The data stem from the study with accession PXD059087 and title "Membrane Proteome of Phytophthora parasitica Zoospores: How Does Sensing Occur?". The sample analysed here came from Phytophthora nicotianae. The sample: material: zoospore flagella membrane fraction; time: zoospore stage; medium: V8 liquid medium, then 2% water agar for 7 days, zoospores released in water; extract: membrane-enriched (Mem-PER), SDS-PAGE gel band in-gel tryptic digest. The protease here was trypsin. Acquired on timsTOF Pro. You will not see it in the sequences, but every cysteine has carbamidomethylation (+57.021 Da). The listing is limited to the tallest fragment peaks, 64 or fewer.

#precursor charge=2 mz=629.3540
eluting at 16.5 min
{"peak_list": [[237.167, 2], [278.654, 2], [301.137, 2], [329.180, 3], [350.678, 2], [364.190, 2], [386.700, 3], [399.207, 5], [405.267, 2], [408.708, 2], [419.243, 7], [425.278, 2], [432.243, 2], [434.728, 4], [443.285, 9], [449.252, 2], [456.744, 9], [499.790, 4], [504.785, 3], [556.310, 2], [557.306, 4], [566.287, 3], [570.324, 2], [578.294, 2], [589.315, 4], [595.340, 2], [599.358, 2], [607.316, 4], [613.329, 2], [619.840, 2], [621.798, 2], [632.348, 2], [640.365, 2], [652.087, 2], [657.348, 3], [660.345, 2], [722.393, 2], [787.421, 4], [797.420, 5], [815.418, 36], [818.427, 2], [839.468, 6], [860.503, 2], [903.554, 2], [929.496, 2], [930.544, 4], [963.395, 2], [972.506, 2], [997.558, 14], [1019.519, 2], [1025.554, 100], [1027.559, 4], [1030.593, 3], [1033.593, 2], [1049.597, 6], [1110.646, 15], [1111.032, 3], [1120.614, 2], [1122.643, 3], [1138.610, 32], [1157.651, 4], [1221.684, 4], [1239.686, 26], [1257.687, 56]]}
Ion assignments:
m/z 443.29: y4
m/z 839.47: y8
m/z 1049.60: y10
m/z 1120.61: y11
m/z 419.24: b4
m/z 556.31: b5
m/z 657.35: b6
m/z 329.18: b6 2+
m/z 815.42: b8
m/z 456.74: b9 2+
m/z 1025.55: b10
m/z 425.28: y4-H2O
m/z 797.42: b8-H2O
m/z 399.21: b8-H2O 2+
m/z 787.42: a8
m/z 997.56: a10
m/z 449.25: internal PIHT
Suggested sequence: HAPIHTSAPLLT (very high, 99%)
Elemental formula: C57H92N16O16 | Precursor error: +4.5 ppm | Backbone bonds with an ion: 8 of 11 | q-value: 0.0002 | Protein match: ATP synthase subunit beta (AM587_10013144, W2GK80) | Location: 131-142 | Taxon: Phytophthora nicotianae | Observed mass: 1256.693 Da | Cleavage: one end was not made by the enzyme | Order not shown by the fragments: P3-I4, S7-A8, L11-T12